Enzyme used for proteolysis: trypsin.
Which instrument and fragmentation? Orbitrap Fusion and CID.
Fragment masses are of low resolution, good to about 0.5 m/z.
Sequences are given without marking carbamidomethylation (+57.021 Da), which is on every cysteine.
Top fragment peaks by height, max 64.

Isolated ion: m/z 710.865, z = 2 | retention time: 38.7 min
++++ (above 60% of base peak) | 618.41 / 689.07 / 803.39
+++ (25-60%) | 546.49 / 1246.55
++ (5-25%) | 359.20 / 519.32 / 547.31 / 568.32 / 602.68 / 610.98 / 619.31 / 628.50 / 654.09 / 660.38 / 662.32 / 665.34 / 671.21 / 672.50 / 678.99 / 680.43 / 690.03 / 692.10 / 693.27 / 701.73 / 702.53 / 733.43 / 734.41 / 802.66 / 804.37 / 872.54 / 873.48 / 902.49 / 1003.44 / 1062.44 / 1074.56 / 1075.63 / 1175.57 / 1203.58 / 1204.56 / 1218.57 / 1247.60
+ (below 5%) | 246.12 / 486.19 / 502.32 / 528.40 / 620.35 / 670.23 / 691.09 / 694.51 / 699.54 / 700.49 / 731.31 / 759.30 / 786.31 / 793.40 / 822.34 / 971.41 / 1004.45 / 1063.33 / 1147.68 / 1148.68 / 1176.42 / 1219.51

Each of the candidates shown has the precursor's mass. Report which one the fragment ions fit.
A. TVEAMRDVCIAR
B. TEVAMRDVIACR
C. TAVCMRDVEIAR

A, TVEAMRDVCIAR. The counts of b and y ions that match are 13 for A, 8 for B and 7 for C.

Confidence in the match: firm, 99%
Ions assigned: y2 (246.12), y3 (359.20), y4 (519.32), y5 (618.41), y6 (733.43), y9(2+) (546.49), y10(2+) (610.98), b7 (803.39), b8 (902.49), b9 (1062.44), b10 (1175.57), b11 (1246.55), y4-NH3 (502.32), y7-NH3 (872.54), y8-NH3 (1003.44), y9-NH3 (1074.56), y10-NH3 (1203.58), b7-NH3 (786.31), a10 (1147.68), precursor-H2O(2+) (701.73), y5 iso1 (619.31), y6 iso1 (734.41), b7 iso1 (804.37), y7-NH3 iso1 (873.48), y8-NH3 iso1 (1004.45), b9 iso1 (1063.33), y9-NH3 iso1 (1075.63), b10 iso1 (1176.42), y10-NH3 iso1 (1204.56), b11 iso1 (1247.60)